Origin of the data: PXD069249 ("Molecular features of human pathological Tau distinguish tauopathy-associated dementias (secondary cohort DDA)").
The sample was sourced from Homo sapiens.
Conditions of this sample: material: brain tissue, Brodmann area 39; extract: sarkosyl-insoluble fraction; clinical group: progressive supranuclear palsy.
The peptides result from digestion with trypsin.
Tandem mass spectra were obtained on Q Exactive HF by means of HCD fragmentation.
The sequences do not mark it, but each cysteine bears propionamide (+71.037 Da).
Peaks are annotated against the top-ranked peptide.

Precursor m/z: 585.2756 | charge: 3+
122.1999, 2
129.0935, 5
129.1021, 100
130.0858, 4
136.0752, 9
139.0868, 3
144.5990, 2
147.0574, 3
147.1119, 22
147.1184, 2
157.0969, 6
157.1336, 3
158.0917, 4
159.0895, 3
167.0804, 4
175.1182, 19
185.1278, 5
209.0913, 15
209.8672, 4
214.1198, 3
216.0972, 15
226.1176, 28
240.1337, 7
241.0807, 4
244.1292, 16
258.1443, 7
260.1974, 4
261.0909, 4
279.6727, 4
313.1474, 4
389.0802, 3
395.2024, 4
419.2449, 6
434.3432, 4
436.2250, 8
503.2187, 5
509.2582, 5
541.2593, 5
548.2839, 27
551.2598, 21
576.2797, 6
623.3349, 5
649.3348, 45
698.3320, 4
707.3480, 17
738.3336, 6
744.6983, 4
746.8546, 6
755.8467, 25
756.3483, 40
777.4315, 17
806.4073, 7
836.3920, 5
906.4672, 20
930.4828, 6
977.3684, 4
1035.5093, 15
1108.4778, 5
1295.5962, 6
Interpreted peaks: 158.0917 -> y1-NH3+; 175.1182 -> y1+; 226.1176 -> b2-H2O+; 244.1292 -> b2+; 313.1474 -> b3-H2O+; 419.2449 -> y3+; 509.2582 -> y8-H2O++; 548.2839 -> y4+; 649.3348 -> y5+; 746.8546 -> y12-H2O++; 755.8467 -> y12++; 756.3483 -> y12++ isotope; 777.4315 -> y6+; 906.4672 -> y7+; 1035.5093 -> y8+; 1295.5962 -> y10+
Leading candidate: DKSQMEEEKTEMIR
Assignment confidence: 99%
Monoisotopic mass: 1752.8022 Da
Error: +1.6 ppm
Share of listed intensity explained: 44%
Protein: 1-phosphatidylinositol 4,5-bisphosphate phosphodiesterase beta-1 (PLCB1, Q9NQ66)
Organism: Homo sapiens
Order not fixed by the main ion series: D1-K2, S3-Q4, M5-E6, M12-I13